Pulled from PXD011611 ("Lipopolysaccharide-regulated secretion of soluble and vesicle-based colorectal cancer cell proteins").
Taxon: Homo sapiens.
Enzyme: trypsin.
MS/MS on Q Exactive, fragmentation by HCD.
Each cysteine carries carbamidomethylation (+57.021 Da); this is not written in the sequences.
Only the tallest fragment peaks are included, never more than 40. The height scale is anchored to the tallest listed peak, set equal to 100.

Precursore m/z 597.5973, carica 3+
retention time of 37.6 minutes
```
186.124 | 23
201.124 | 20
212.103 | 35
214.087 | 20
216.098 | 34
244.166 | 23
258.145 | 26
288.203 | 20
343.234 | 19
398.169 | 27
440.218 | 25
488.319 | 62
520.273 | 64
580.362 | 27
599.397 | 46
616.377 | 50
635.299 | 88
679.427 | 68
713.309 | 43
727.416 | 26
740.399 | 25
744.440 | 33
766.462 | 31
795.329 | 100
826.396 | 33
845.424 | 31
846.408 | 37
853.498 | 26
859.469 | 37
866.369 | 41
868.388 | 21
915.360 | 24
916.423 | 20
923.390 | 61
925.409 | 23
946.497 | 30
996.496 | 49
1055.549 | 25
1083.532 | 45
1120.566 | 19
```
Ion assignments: [(216.10, "GGT internal"), (398.17, "y8++"), (520.27, "y6"), (635.30, "y7"), (795.33, "y8"), (866.37, "y9"), (923.39, "y10")]
Interpretation: YKFENWGACDGGTGTK, probable
PTMs: only the fixed ones | Molecular formula: C78H111N21O26S | Explained intensity: 28% | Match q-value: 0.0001 | Protein match: Midkine (MDK, P21741) | Stretches of unproven order: Y1-W6, G11-K16